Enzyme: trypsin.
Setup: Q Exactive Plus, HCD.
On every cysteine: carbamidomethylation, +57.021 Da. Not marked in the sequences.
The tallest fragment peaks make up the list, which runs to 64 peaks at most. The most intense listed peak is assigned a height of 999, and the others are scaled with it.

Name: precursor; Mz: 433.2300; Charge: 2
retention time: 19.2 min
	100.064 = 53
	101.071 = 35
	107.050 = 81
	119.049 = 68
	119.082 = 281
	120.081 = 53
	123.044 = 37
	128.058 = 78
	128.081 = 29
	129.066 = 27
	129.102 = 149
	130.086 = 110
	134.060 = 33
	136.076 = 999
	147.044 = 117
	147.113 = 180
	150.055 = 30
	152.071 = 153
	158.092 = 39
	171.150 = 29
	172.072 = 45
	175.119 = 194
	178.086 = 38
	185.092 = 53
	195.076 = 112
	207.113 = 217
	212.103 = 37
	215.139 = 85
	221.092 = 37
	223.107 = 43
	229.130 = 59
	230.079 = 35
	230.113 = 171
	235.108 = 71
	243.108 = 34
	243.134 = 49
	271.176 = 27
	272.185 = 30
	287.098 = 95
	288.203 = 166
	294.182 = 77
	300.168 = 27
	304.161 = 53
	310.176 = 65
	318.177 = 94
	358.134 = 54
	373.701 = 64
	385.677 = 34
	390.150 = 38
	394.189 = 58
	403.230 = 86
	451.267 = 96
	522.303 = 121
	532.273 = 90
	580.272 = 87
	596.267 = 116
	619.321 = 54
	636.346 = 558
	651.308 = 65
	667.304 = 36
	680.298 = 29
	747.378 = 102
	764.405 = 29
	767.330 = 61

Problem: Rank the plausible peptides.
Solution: TQNAYIR - very strong, 99%

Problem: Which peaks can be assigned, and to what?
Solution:
y1 175.12
y2 288.20
y3 451.27
y4 522.30
y5 636.35
y6 764.41
b2 230.11
y1-NH3 158.09
y2-NH3 271.18
y5-NH3 619.32
y6-NH3 747.38
b2-H2O 212.10
int. AY-CO 207.11
int. AY 235.11
int. QN 243.11
immonium Q 101.07
immonium Y 136.08

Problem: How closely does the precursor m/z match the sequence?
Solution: The calculated m/z comes out at 433.2300, for an error of +0.1 ppm.

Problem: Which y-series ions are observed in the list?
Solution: y1, y2, y3, y4, y5 and y6.